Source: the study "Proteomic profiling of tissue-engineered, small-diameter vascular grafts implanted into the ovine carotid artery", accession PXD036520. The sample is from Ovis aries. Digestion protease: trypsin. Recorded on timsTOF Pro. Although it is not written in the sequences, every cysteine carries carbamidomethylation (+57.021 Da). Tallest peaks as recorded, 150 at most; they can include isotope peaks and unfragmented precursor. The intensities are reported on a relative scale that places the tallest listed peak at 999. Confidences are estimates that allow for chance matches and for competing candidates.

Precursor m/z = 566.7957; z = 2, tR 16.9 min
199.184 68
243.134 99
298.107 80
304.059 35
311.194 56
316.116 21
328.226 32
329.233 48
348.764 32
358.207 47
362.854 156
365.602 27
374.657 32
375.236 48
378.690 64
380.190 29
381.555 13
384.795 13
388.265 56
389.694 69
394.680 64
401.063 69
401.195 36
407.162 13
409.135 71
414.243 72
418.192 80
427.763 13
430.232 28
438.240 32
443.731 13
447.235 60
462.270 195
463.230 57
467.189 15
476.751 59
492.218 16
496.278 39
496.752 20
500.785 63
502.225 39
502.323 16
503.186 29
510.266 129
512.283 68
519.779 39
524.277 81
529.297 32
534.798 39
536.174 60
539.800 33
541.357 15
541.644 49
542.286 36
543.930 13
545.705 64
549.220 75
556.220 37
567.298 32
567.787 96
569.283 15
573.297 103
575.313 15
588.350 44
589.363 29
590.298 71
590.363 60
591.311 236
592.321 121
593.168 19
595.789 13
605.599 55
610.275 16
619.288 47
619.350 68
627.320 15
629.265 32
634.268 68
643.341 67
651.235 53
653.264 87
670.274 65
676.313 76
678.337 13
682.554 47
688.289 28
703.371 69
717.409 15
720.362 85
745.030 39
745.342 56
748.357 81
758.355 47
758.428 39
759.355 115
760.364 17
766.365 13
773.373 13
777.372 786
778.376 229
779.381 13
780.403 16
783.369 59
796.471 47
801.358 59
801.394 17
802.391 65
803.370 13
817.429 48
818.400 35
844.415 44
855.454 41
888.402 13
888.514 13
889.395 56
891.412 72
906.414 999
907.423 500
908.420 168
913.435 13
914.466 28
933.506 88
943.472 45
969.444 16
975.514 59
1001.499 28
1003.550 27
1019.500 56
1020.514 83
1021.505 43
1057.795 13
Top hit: LLEGEESRIS (confidence 99%)
Mods: none
Explained peaks: 199.18 is a2 | 243.13 is internal LE | 316.12 is internal EGE | 328.23 is a3 | 358.21 is y3-NH3 | 375.24 is y3 | 380.19 is y7-H2O++ | 462.27 is y4 | 502.23 is internal EESR | 524.28 is b5-H2O | 542.29 is b5 | 573.30 is y5-H2O | 591.31 is y5 | 720.36 is y6 | 758.36 is b7 | 759.36 is y7-H2O | 760.36 is y7-H2O isotope | 777.37 is y7 | 778.38 is y7 isotope | 779.38 is y7 2nd isotope | 888.40 is y8-H2O | 889.40 is y8-NH3 | 906.41 is y8 | 907.42 is y8 isotope | 908.42 is y8 2nd isotope | 914.47 is b8 | 1001.50 is y9-H2O | 1019.50 is y9